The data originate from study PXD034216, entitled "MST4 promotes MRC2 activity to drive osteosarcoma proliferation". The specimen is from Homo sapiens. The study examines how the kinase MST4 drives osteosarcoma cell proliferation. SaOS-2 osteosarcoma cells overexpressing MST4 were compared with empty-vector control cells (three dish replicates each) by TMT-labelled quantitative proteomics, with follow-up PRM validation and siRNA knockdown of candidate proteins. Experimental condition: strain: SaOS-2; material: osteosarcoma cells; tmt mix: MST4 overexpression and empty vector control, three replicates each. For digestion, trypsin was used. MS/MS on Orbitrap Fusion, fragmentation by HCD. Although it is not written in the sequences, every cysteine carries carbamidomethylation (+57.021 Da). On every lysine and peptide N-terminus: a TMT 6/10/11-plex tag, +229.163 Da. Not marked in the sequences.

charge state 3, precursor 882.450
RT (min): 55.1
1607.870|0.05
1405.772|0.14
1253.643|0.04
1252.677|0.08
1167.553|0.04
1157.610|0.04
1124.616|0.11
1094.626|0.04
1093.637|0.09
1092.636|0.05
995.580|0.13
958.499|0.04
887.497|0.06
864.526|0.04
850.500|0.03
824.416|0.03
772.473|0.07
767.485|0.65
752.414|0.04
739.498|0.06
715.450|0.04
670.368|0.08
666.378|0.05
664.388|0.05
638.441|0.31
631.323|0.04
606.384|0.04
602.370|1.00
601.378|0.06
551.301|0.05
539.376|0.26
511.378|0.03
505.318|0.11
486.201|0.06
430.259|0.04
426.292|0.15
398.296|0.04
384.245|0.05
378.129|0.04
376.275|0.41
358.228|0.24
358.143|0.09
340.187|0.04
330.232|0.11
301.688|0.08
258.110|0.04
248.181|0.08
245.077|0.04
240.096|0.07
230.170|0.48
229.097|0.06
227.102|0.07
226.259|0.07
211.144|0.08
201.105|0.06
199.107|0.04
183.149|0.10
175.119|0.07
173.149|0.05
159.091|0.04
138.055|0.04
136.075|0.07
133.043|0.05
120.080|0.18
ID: PVIVEPMEQFDDEDGLPEK
Certainty: 99%
Elemental formula: C112[13C]8H187N23[15N]2O39S
Monoisotopic mass: 2644.3348 Da
Cleavages seen: 14 of 18
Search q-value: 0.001
Protein match: Paraspeckle component 1 (PSPC1, Q8WXF1)
Position in protein: 229-247
Organism: Homo sapiens
Interpreted peaks:
- 602.370: y3
- 767.485: b5
- 230.170: cleaved tag
- 376.275: y1
- 638.441: b4
- 539.376: b3
- 358.228: y4 2+
- 120.080: imm. F
- 426.292: b2
- 995.580: b7
- 1124.616: b8
- 505.318: y2
- 183.149: LP-CO internal
- 358.143: EPM internal
- 211.144: LP internal
- 1252.677: b9
- 301.688: y3 2+
- 772.473: y5
- 227.102: EP internal
- 240.096: EQ-H2O internal
- 887.497: y6
- 486.201: PMEQ internal
- 199.107: EP-CO internal
- 258.110: EQ internal
- 864.526: b6
- 245.077: DE internal
- 398.296: a2
- 378.129: FDD internal
- 340.187: LPE internal
- 715.450: y4
- 511.378: a3